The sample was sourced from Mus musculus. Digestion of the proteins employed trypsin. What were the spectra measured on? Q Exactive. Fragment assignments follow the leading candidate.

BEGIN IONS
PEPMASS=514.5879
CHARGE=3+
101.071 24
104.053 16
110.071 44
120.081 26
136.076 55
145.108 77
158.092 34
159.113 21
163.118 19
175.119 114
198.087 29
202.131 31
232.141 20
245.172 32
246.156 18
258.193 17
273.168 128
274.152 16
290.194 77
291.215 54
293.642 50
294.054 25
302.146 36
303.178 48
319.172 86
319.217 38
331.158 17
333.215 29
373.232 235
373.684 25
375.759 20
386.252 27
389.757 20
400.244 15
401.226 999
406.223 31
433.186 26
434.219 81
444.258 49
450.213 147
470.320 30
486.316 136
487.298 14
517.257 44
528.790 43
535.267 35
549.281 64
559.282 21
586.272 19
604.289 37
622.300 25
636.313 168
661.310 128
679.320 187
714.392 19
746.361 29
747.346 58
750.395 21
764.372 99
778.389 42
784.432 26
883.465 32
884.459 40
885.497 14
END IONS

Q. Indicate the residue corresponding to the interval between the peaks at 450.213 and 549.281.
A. Subtraction gives 99.068, which matches the residue mass of valine (V) (99.068).

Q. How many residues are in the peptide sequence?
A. Peptide length = 14 residues.

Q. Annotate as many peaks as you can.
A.
175.119	y1
319.172	y3
450.213	y4
549.281	y5
636.313	y6
764.372	y7
232.141	b1
303.178	b2
434.219	b3
535.267	b4
622.300	b5
679.320	b6
778.389	b7
158.092	y1-NH3
302.146	y3-NH3
433.186	y4-NH3
746.361	y7-H2O
747.346	y7-NH3
373.684	y7-H2O(2+)
517.257	b4-H2O
604.289	b5-H2O
661.310	b6-H2O
406.223	a3
750.395	a7
101.071	imm(Q)
104.053	imm(M)
145.108	cleaved tag

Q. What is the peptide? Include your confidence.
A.
* [iTRAQ4plex]-SAMTSGVQSVMGSR: 99%

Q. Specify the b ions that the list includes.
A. b1, b2, b3, b4, b5, b6 and b7.

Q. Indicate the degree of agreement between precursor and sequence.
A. Using the theoretical m/z of 514.5893, one obtains an error of -2.6 ppm.

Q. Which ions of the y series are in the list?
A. y1, y3, y4, y5, y6 and y7.

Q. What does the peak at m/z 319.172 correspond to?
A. The ion y3 gives the peak at m/z 319.172; it corresponds to the last 3 residues (GSR), charge 1+.